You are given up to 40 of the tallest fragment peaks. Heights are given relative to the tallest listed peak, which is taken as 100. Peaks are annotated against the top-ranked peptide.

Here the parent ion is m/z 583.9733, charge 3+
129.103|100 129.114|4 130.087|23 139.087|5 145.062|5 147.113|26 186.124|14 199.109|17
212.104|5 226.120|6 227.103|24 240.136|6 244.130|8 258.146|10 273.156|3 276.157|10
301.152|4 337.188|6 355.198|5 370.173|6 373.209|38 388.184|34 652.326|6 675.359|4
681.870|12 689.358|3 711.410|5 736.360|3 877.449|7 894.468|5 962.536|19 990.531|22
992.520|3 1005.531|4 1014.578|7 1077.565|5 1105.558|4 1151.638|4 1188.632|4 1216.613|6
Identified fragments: 147.113 y1+ +K, 276.157 y2+ +E, 373.209 y3+ +P, 711.410 y7+, 1014.578 y9+ +FR, 1151.638 y10+ +H, 681.870 y12++ +PN, 145.062 b2+ +SG, 273.156 b3+ +K, 388.184 b4+ +D, 689.358 b13++, 129.103 y1-H2O+, 130.087 y1-NH3+, 258.146 y2-H2O+, 355.198 y3-H2O+, 370.173 b4-H2O+, 226.120 int. PAG, 301.152 int. GKD, 129.114 imm R
Ranked matches: {"SGKDPNHFRPAGLPEK": "99%"}
Mods: none
Formula: C77H120N24O23
Theoretical neutral mass: 1748.8958 Da
Error: +1.3 ppm
Matched intensity: 63%
Bonds covered: 9 of 15
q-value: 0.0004
Protein: Serum amyloid A-1 protein (SAA1, P0DJI8)
Residues: 106-121
Neutral mass: 1748.898 Da
Stretches of unproven order: S1-G2, P5-N6, F8-R9, P10-L13

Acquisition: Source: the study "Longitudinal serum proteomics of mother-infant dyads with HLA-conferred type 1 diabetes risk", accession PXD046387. Sample: Homo sapiens. The proteins underwent trypsin digestion. Tandem mass spectra were obtained on Q Exactive HF by means of HCD fragmentation.